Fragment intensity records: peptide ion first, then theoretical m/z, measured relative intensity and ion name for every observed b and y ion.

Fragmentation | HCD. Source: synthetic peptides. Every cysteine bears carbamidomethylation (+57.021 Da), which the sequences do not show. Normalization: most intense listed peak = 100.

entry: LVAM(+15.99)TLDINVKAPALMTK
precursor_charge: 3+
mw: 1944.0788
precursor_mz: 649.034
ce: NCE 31
mzs: [147.113, 213.160, 248.160, 284.197, 379.201, 431.232, 492.285, 532.280, 536.813, 593.355, 650.868, 660.375, 707.410, 731.412, 757.934, 760.391, 831.452, 859.507, 866.970, 916.505, 958.575, 1072.618, 1185.702, 1300.729]
intensities: [30, 58, 24, 12, 10, 6, 5, 2, 5, 21, 24, 40, 26, 34, 80, 6, 30, 29, 100, 19, 10, 16, 4, 16]
assignment: ["y(1)", "b(2)", "y(2)", "b(3)", "y(3)", "b(4)", "y(4)", "b(5)", "y(10)^2+", "y(11)^2+", "y(12)^2+", "y(6)", "y(13)^2+", "y(7)", "y(14)^2+", "b(7)", "y(15)^2+", "y(8)", "y(16)^2+", "y(17)^2+", "y(9)", "y(10)", "y(11)", "y(12)"]

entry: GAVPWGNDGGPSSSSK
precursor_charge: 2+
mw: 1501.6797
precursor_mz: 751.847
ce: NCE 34
mzs: [129.066, 147.113, 228.134, 234.145, 321.177, 325.187, 408.209, 495.241, 589.757, 592.294, 638.284, 649.315, 706.337, 821.364, 935.406, 992.428, 1178.507, 1275.560]
intensities: [6, 14, 10, 11, 19, 2, 13, 2, 10, 43, 58, 20, 61, 21, 15, 100, 39, 36]
assignment: ["b(2)", "y(1)", "b(3)", "y(2)", "y(3)", "b(4)", "y(4)", "y(5)", "y(12)^2+", "y(6)", "y(13)^2+", "y(7)", "y(8)", "y(9)", "y(10)", "y(11)", "y(12)", "y(13)"]

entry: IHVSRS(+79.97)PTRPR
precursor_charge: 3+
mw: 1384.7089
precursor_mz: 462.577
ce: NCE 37
mzs: [175.119, 251.150, 272.172, 313.690, 350.219, 568.290, 626.373]
intensities: [22, 100, 37, 71, 20, 17, 14]
assignment: ["y(1)", "b(2)", "y(2)", "y(5)^2+", "b(3)", "y(9)^2+", "y(5)"]

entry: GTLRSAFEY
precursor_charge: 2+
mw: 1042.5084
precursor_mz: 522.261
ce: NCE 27
mzs: [159.076, 182.081, 293.669, 311.124, 367.203, 428.262, 431.725, 458.192, 515.294, 586.331, 733.399, 772.362, 862.442, 885.446]
intensities: [5, 94, 2, 6, 3, 8, 5, 2, 3, 24, 64, 4, 100, 5]
assignment: ["b(2)", "y(1)", "b(6)^2+", "y(2)", "b(7)^2+", "b(4)", "b(8)^2+", "y(3)", "b(5)", "b(6)", "b(7)", "y(6)", "b(8)", "y(7)"]

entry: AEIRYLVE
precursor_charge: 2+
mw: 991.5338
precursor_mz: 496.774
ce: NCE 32
mzs: [148.060, 201.087, 247.129, 317.171, 360.213, 373.713, 470.272, 633.336, 679.377, 746.420, 792.461, 845.488, 921.504]
intensities: [63, 14, 21, 2, 23, 3, 15, 33, 11, 100, 36, 38, 4]
assignment: ["y(1)", "b(2)", "y(2)", "b(5)^2+", "y(3)", "b(6)^2+", "b(4)", "b(5)", "y(5)", "b(6)", "y(6)", "b(7)", "y(7)"]

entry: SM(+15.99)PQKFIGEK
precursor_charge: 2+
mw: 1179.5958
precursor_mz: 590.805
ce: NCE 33
mzs: [147.113, 235.075, 276.155, 333.177, 425.245, 446.261, 473.771, 547.289, 593.329, 721.424, 735.349, 848.433, 849.483, 905.455, 946.536, 1034.498]
intensities: [24, 27, 3, 18, 2, 15, 68, 4, 25, 27, 2, 3, 12, 1, 100, 2]
assignment: ["y(1)", "b(2)", "y(2)", "y(3)", "y(7)^2+", "y(4)", "y(8)^2+", "y(9)^2+", "y(5)", "y(6)", "b(6)", "b(7)", "y(7)", "b(8)", "y(8)", "b(9)"]

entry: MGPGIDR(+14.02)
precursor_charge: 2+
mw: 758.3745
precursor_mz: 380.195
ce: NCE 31
mzs: [189.069, 189.135, 286.122, 286.164, 304.162, 314.674, 417.246, 474.267, 571.320, 628.341]
intensities: [10, 44, 3, 78, 12, 6, 16, 100, 29, 51]
assignment: ["b(2)", "y(1)", "b(3)", "y(5)^2+", "y(2)", "y(6)^2+", "y(3)", "y(4)", "y(5)", "y(6)"]

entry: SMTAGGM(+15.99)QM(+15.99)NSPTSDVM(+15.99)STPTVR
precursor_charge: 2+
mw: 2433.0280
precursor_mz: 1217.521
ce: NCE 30
mzs: [175.119, 219.080, 274.187, 320.127, 375.235, 472.288, 573.336, 652.243, 660.367, 780.302, 807.403, 906.471, 927.337, 1021.498, 1108.530, 1128.412, 1209.578, 1306.631, 1393.663, 1507.706]
intensities: [23, 3, 7, 2, 3, 100, 17, 3, 27, 4, 21, 15, 3, 10, 17, 8, 3, 50, 12, 9]
assignment: ["y(1)", "b(2)", "y(2)", "b(3)", "y(3)", "y(4)", "y(5)", "b(7)", "y(6)", "b(8)", "y(7)", "y(8)", "b(9)", "y(9)", "y(10)", "b(11)", "y(11)", "y(12)", "y(13)", "y(14)"]

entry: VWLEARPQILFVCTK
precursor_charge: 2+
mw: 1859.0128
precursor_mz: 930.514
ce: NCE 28
mzs: [147.113, 248.160, 286.155, 399.239, 408.191, 507.260, 547.311, 603.853, 654.328, 666.876, 677.388, 726.922, 755.420, 767.412, 787.940, 880.979, 980.531, 1008.555, 1093.615, 1105.607, 1206.699, 1332.746, 1353.768, 1452.836, 1461.788, 1574.872, 1713.915]
intensities: [17, 36, 35, 10, 100, 38, 17, 35, 28, 42, 34, 10, 28, 29, 16, 20, 7, 7, 28, 21, 52, 12, 46, 82, 9, 7, 9]
assignment: ["y(1)", "y(2)", "b(2)", "b(3)", "y(3)", "y(4)", "b(9)^2+", "b(10)^2+", "y(5)", "y(11)^2+", "b(11)^2+", "b(12)^2+", "b(6)", "y(6)", "y(13)^2+", "y(14)^2+", "b(8)", "y(8)", "b(9)", "y(9)", "b(10)", "y(11)", "b(11)", "b(12)", "y(12)", "y(13)", "b(14)"]

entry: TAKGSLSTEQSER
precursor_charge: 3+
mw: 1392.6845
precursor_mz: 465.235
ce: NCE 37
mzs: [173.092, 175.119, 301.187, 304.162, 358.208, 391.194, 445.241, 519.252, 558.325, 645.357, 648.295, 746.404, 749.342, 836.374, 875.447]
intensities: [10, 43, 3, 12, 3, 74, 17, 100, 23, 8, 57, 4, 25, 10, 1]
assignment: ["b(2)", "y(1)", "b(3)", "y(2)", "b(4)", "y(3)", "b(5)", "y(4)", "b(6)", "b(7)", "y(5)", "b(8)", "y(6)", "y(7)", "b(9)"]

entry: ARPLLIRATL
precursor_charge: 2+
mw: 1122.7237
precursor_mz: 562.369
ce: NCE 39
mzs: [132.102, 228.146, 233.150, 276.187, 410.779, 438.282, 446.298, 448.800, 460.288, 496.822, 526.851, 551.366, 573.372, 664.450, 686.456, 799.540, 896.593]
intensities: [5, 40, 6, 3, 14, 9, 3, 6, 5, 5, 3, 27, 12, 12, 25, 14, 100]
assignment: ["y(1)", "b(2)", "y(2)", "b(5)^2+", "b(7)^2+", "b(4)", "b(8)^2+", "y(8)^2+", "y(4)", "b(9)^2+", "y(9)^2+", "b(5)", "y(5)", "b(6)", "y(6)", "y(7)", "y(8)"]

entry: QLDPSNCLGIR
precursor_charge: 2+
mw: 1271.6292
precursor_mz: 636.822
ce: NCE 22
mzs: [175.119, 242.150, 288.203, 345.224, 357.177, 458.309, 458.737, 516.251, 572.793, 618.339, 655.305, 732.382, 819.414, 916.467, 928.419, 985.441, 1031.494, 1144.578]
intensities: [13, 30, 5, 24, 26, 8, 100, 29, 1, 17, 2, 11, 7, 64, 1, 6, 42, 2]
assignment: ["y(1)", "b(2)", "y(2)", "y(3)", "b(3)", "y(4)", "y(8)^2+", "y(9)^2+", "y(10)^2+", "y(5)", "b(6)", "y(6)", "y(7)", "y(8)", "b(8)", "b(9)", "y(9)", "y(10)"]

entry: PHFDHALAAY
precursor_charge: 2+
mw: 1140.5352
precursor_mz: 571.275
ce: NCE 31
mzs: [182.081, 235.119, 253.118, 317.640, 324.155, 353.159, 409.701, 445.219, 480.738, 497.214, 522.749, 634.273, 705.310, 818.394, 889.432, 907.431, 960.469, 1044.490]
intensities: [40, 25, 23, 32, 3, 100, 73, 87, 18, 7, 3, 12, 30, 13, 15, 2, 10, 4]
assignment: ["y(1)", "b(2)", "y(2)", "b(5)^2+", "y(3)", "b(6)^2+", "b(7)^2+", "b(8)^2+", "b(9)^2+", "b(4)", "y(9)^2+", "b(5)", "b(6)", "b(7)", "b(8)", "y(8)", "b(9)", "y(9)"]